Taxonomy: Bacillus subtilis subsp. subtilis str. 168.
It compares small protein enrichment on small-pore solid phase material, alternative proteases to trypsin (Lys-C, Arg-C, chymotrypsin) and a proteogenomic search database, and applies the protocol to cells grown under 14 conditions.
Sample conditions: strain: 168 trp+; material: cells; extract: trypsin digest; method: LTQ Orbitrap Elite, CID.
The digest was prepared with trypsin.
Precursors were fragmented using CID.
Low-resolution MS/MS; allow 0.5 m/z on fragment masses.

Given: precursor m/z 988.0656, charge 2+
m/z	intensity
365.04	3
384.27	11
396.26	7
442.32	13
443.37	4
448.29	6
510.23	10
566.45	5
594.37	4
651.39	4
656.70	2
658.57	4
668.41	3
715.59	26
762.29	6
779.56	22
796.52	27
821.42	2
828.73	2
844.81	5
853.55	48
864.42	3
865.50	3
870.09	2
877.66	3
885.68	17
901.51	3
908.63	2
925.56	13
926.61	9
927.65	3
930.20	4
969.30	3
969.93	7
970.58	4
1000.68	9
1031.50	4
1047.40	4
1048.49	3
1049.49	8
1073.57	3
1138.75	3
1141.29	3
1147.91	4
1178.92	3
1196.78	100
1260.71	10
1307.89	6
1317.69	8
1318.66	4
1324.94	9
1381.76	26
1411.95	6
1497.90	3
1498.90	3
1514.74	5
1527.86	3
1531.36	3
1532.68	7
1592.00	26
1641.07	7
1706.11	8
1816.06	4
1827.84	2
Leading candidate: [Carbamidomethyl]-IVNPLGQPVDGLGPILTSK [0.70]; else none of these [0.30]
Measured neutral mass: 1974.117 Da
Assignments: b3 384.27, y4 448.29, a5 566.45, b5 594.37, b6 651.39, y6 658.57, y7 715.59, b7 779.56, y16++ 796.52, y8 828.73, y17++ 853.55, y9 885.68, y10 1000.68, b10-NH3 1073.57, y12-H2O 1178.92, y12 1196.78, b12 1260.71, y13-NH3 1307.89, b13 1317.69, b13 iso1 1318.66, y13 1324.94, y14 1381.76, b15 1527.86, y16 1592.00, b16 1641.07, y17 1706.11